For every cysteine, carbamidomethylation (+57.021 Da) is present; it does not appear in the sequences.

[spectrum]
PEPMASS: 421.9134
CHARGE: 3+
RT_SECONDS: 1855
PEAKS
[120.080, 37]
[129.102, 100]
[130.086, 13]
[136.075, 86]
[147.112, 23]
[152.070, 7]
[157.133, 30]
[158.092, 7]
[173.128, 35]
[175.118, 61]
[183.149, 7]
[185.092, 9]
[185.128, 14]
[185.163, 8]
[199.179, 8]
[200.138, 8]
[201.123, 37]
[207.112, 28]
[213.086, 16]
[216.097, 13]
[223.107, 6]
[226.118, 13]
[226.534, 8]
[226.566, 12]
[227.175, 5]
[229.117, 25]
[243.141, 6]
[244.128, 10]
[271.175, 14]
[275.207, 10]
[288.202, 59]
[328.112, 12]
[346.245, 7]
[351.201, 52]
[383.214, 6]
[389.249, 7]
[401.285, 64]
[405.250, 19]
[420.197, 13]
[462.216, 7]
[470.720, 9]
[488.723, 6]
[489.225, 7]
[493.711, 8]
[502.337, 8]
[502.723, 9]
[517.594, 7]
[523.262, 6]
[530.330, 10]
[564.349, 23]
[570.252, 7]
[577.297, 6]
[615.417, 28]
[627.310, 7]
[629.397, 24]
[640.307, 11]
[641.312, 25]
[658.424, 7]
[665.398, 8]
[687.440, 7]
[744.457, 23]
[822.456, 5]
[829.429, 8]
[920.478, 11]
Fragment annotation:
y(1)	147.112
y(2)	275.207
y(3)	346.245
y(6)	687.440
b(5)	577.297
y(1)-H2O	129.102
y(1)-NH3	130.086
a(2)	207.112
immonium F	120.080
Plausible peptides:
#1 SFDKVVEIAKK | strong
Modifications: none; Intensity explained: 20%; Source protein: Radical SAM family uncharacterized protein (Ferpe_1088, H9UCF0); Taxon: Fervidobacterium pennivorans; Observed mass: 1262.718 Da

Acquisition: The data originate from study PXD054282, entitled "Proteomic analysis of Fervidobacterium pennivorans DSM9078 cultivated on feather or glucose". The sample derives from Fervidobacterium pennivorans DSM 9078. Sample details: strain: DSM 9078; genome: CP003260. For digestion, trypsin was used. Spectra from Orbitrap Exploris 480.